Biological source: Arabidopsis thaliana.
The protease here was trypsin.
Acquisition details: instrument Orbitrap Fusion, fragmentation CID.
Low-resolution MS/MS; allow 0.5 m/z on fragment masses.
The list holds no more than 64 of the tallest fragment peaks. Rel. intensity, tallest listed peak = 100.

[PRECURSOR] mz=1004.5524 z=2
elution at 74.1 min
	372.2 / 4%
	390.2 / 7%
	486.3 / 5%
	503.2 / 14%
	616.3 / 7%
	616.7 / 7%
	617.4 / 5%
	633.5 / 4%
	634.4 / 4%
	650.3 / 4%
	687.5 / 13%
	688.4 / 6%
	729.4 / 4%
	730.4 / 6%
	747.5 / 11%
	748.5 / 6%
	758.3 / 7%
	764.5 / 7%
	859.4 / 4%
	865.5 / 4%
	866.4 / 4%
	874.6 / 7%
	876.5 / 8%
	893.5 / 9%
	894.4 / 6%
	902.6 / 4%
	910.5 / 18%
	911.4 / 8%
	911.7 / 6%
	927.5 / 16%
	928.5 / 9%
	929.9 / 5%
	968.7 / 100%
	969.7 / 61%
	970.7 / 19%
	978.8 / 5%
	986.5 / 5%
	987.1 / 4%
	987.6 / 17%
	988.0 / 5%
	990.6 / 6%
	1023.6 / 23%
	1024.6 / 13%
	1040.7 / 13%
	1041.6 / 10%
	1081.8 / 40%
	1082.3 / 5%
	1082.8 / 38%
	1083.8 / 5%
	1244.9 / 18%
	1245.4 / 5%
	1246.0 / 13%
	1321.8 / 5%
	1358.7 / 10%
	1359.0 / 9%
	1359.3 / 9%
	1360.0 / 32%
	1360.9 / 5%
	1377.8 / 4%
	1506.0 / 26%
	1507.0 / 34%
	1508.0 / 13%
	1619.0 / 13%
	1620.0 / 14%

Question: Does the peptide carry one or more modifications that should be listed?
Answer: No.

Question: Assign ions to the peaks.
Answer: 616.3 = y5; 687.5 = y6 +A; 968.7 = y9 +PLA; 1081.8 = y10 +L; 1244.9 = y11 +Y; 1358.7 = y12 +N; 650.3 = b5; 764.5 = b6 +N; 927.5 = b7 +Y; 1040.7 = b8 +L; 1321.8 = b11 +PLA; 633.5 = b5-17; 747.5 = b6-17; 910.5 = b7-17; 1023.6 = b8-17; 503.2 = b4 or y4; 1506.0 = y13 or b13; 1619.0 = y14 or b14; 688.4 = y6 isotope; 748.5 = b6-17 isotope; 911.4 = b7-17 isotope; 928.5 = b7 isotope; 969.7 = y9 isotope; 1024.6 = b8-17 isotope; 1041.6 = b8 isotope

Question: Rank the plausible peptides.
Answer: FNQLFNYLPLAALIENK (prob. 0.99)

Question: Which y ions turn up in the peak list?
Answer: y5, y6, y9, y10, y11 and y12.